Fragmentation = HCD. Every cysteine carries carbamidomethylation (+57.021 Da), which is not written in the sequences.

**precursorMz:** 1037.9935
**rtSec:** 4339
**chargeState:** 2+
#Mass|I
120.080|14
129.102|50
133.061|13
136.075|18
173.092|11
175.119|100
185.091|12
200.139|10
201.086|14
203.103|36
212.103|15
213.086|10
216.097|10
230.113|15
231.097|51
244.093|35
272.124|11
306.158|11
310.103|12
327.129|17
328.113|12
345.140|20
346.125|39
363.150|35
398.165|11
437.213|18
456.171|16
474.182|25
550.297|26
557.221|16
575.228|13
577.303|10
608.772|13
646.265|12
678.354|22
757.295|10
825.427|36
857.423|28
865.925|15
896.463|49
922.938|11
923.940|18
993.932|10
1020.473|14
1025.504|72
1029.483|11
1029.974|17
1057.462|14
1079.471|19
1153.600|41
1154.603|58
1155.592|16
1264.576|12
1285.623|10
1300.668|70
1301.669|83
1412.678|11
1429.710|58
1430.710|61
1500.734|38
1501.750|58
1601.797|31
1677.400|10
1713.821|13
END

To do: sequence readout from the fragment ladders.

Precursor record: m/z 1037.9935 | charge 2+ | neutral mass 2073.972 Da.

From a start of water plus a proton (19.018), the y ions read from the C-terminal end:
y1 175.119: +156.101 = R
y3 437.213: +262.094 = possibly D + F, or M + M (order not shown)
y4 550.297: +113.084 = L/I
y5 678.354: +128.057 = Q
y6 825.427: +147.073 = F
y7 896.463: +71.036 = A
y8 1025.504: +129.041 = E
y9 1153.600: +128.096 = K
y10 1300.668: +147.068 = F
y11 1429.710: +129.042 = E
y12 1500.734: +71.024 = A
y13 1601.797: +101.063 = T
Between the last y ion and the whole peptide (MH+): 473.18 = an unassigned stretch

From a start of one proton (1.007), the b ions read from the N-terminal end:
b2 231.097: +230.090 = possibly E + T, or M + V (order not shown)
b3 346.125: +115.028 = D
b4 474.182: +128.057 = Q
b5 575.228: +101.046 = T
b6 646.265: +71.037 = A

These steps get as far as <230.090>DQTAEFKEAFQL<262.094>R, leaving the gaps open. Mass does not tell L from I, so L stands for either.

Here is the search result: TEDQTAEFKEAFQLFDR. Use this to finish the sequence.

Gap 230.090 -> TE (230.090)
Gap 262.094 -> FD (262.095)
Its calculated mass is 2073.964 Da, and the precursor gives 2073.972.

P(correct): 0.99
Identified fragments: 175.119 [y1]; 437.213 [y3]; 550.297 [y4]; 678.354 [y5]; 825.427 [y6]; 896.463 [y7]; 1025.504 [y8]; 1153.600 [y9]; 577.303 [y9++]; 1300.668 [y10]; 1429.710 [y11]; 1500.734 [y12]; 1601.797 [y13]; 922.938 [y15++]; 231.097 [b2]; 346.125 [b3]; 474.182 [b4]; 575.228 [b5]; 646.265 [b6]; 1412.678 [y11-NH3]; 213.086 [b2-H2O]; 328.113 [b3-H2O]; 456.171 [b4-H2O]; 557.221 [b5-H2O]; 757.295 [b7-H2O]; 203.103 [a2]; 1029.483 [precursor-NH3++]; 173.092 [internal-TA]; 201.086 [internal-AE]; 212.103 [internal-QT-H2O]; 216.097 [internal-DQ-CO]; 230.113 [internal-QT]; 244.093 [internal-DQ]; 327.129 [internal-DQT-H2O]; 345.140 [internal-DQT]; 120.080 [imm(F)]; 1154.603 [y9 13C]; 1301.669 [y10 13C]; 1430.710 [y11 13C]; 1501.750 [y12 13C]